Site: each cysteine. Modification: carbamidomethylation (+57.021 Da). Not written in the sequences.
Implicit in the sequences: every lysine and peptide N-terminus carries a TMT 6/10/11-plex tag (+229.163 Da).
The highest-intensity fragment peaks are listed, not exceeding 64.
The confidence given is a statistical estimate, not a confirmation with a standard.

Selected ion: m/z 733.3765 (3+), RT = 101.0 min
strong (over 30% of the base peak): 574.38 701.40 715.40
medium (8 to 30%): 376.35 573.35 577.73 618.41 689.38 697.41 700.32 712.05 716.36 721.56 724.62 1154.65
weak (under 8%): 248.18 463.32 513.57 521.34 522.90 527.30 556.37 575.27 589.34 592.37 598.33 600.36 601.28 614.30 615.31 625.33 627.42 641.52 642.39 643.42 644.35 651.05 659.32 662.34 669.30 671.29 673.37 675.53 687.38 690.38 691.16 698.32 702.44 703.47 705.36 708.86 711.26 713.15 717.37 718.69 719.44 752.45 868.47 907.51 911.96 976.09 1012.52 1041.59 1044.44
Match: QAQLQDAGIYECESK
Est. probability: 0.99
Mods: only the fixed ones
Elemental formula: C88[13C]8H154N22[15N]2O32S
Share of listed intensity explained: 23%
Source protein: Vascular cell adhesion protein 1 (Vcam1, P29533)
Location: 657-671
Taxon: Mus musculus
Order taken from the database: Q1-D6, A7-G8, Y10-E11
Fragment annotation:
y1	376.35
y2	463.32
b8^2	521.34
y3-18	574.38
y3-18 isotope	575.27
b9^2	577.73
y3	592.37
y9^2	643.42
y4	752.45
b13^2	868.47
b8	1041.59
y6	1044.44
b9	1154.65

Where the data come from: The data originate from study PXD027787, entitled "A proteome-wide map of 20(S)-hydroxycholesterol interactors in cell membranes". Sample: Mus musculus. Recorded for this sample: strain: NIH3T3; material: cell lysate; extract: biotinylated 20(S)-hydroxycholesterol probe pulldown; method: TMT6plex labelling, real-time search. The protease used was trypsin. Fragmented using CID. Fragment tolerance: 0.5 m/z.